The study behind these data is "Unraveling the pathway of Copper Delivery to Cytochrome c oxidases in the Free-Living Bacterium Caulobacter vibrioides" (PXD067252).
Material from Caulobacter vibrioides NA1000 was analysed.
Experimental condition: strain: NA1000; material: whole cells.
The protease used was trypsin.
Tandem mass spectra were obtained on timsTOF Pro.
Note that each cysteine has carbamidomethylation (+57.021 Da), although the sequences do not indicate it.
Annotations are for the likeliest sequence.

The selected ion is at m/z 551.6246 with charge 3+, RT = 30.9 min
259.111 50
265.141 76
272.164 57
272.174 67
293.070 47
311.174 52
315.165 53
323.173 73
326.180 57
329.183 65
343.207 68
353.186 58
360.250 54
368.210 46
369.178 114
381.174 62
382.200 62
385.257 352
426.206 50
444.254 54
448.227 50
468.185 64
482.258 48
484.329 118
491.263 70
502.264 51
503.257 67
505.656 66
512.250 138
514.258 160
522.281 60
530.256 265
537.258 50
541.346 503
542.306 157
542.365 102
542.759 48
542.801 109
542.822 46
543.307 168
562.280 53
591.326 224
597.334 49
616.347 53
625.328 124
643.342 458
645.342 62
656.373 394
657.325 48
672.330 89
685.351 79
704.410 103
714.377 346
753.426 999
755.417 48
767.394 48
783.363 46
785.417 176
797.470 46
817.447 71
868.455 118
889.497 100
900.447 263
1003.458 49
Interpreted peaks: 272.17 (y2), 385.26 (y3), 484.33 (y4), 541.35 (y5), 656.37 (y6), 753.43 (y7), 868.46 (y8), 315.17 (b3), 530.26 (b6), 643.34 (b7), 714.38 (b8), 785.42 (b9), 900.45 (b10), 368.21 (y7-H2O++), 369.18 (b4-NH3), 426.21 (b5-NH3), 512.25 (b6-H2O), 625.33 (b7-H2O), 767.39 (b9-H2O), 502.26 (a6), 329.18 (int. AGSI)
ID: KDAAGSIAADPDGVIPR
Match probability: 99%
Calculated mass: 1651.8529 Da
Mass error: -0.6 ppm
Matched intensity: 60%
Cleavages seen: 11 of 16
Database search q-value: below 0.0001
Taxon: Caulobacter vibrioides
Order not fixed by the main ion series: K1-A3, A4-S6, P16-R17